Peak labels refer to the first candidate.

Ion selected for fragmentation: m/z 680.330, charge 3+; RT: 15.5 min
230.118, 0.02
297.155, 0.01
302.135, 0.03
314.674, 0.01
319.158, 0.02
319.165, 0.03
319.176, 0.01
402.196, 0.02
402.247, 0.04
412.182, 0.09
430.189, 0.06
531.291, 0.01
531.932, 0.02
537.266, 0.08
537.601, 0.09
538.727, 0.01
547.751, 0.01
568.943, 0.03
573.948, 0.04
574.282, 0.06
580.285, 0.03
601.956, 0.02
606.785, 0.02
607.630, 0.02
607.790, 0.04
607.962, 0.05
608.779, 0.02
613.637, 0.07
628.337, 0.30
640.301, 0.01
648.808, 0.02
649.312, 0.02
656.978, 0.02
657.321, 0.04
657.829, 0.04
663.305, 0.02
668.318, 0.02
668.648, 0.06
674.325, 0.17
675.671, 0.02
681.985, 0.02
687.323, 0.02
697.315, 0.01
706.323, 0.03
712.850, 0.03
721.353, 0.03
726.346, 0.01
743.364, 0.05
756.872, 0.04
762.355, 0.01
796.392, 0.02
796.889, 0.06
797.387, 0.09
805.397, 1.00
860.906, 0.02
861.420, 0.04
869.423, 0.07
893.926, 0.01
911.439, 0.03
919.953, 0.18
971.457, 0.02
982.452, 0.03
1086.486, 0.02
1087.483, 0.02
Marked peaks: y4+ = 402.247 | y5+ +E = 531.291 | y6+ +P = 628.337 | y6++ = 314.674 | y7+ +D = 743.364 | y9+ +NN = 971.457 | y10+ +D = 1086.486 | y11++ +K = 607.790 | y12++ +V = 657.321 | y13++ +Q = 721.353 | y14++ +A = 756.872 | y15++ +P = 805.397 | y16++ +Q = 869.423 | y17++ +T = 919.953 | y17+++ = 613.637 | b3+ +AET = 302.135 | b4+ +Q = 430.189 | b7+ +PAQ = 726.346 | b12++ = 648.808 | b13++ +D = 706.323 | y13-NH3++ = 712.850 | y15-H2O++ = 796.392 | y15-NH3++ = 796.889 | y16-NH3++ = 860.906 | y17-NH3++ = 911.439 | b4-H2O+ = 412.182 | b12-NH3++ = 640.301 | b13-H2O++ = 697.315 | a4+ = 402.196 | p-H2O+++ = 674.325 | internal QPA = 297.155 | b12++ 13C = 649.312 | y15-NH3++ 13C = 797.387 | y10+ 13C = 1087.483
Possible sequences:
1. AETQPAQVKDNNDPEGLGR, probability 99%
PTMs: none
Formula: C83H135N27O33
Cleavages seen: 13 of 18
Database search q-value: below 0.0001
Precursor neutral mass: 2037.968 Da

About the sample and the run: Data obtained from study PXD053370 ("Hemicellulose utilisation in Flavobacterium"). Organism: Flavobacterium sp. F52. Sample details: strain: DSM2064 (UW101); material: whole cells; medium: minimal A medium with glucose. Digest: trypsin. Source instrument: Orbitrap Fusion.